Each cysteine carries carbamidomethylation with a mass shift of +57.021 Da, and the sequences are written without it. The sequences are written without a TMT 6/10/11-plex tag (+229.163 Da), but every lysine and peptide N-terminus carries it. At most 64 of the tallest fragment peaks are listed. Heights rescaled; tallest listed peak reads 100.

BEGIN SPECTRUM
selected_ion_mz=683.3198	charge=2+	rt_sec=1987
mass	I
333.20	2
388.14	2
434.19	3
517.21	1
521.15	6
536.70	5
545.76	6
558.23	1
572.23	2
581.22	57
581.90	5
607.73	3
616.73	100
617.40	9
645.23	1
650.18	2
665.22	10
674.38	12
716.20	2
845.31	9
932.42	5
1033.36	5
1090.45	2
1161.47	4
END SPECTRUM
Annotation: 434.19 [y(5)], 521.15 [y(6)], 558.23 [b(4)], 617.40 [a(5)], 645.23 [b(5)], 650.18 [y(7)], 674.38 [p-H2O^2], 716.20 [b(6)], 845.31 [b(7)], 932.42 [b(8)], 1033.36 [b(9)], 1090.45 [b(10)], 1161.47 [b(11)]
Putative IDs:
1) AGEASAESTGAAD	near certain
Backbone bonds with an ion: 8 of 12 | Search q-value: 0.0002 | Organism: Mus musculus | Neutral mass: 1364.625 Da

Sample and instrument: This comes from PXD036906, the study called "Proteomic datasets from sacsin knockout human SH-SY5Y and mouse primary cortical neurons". Organism(s): Mus musculus. Protein cleavage by trypsin. MS/MS fragmentation: CID. Expect fragment mass errors of up to 0.5 m/z.